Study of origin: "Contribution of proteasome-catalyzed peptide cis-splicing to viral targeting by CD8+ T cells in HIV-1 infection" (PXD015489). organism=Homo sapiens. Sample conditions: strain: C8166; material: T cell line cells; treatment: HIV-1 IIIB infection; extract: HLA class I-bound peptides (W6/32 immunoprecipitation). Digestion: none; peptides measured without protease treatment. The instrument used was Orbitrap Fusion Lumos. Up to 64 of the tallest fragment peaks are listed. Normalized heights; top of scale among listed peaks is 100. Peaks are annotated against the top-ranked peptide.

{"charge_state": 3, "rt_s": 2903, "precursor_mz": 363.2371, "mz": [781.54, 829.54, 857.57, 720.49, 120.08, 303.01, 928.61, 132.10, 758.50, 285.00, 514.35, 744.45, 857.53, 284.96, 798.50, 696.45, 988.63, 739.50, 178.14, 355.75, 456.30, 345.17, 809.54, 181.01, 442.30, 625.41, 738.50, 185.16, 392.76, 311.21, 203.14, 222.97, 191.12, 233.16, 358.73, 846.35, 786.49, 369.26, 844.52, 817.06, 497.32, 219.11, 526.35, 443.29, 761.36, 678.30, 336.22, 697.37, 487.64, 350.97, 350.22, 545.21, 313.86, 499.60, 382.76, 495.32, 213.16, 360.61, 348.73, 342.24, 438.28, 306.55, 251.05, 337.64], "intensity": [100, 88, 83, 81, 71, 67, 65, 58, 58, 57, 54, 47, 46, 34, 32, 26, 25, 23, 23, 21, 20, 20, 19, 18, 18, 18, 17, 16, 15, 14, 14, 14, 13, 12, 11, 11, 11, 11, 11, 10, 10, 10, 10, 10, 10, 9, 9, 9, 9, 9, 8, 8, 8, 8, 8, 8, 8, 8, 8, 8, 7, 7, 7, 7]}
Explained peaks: y(1) (132.10) | y(2) (203.14) | y(7)^2 (438.28) | y(8) (988.63) | b(2) (213.16) | b(3) (369.26) | b(4) (497.32) | b(5) (625.41) | b(6) (738.50) | b(7)^2 (443.29) | b(6)-H2O (720.49) | a(2) (185.16) | int. LRQK (526.35) | imm F (120.08)
Shortlist:
- VLRQKLFAL (prob. 99%)
Modified residues: none; Calculated mass: 1086.6913 Da; Bond coverage: 8 of 8; Source protein: WD repeat-containing protein 91 (WDR91, A4D1P6); Order not fixed by the main ion series: none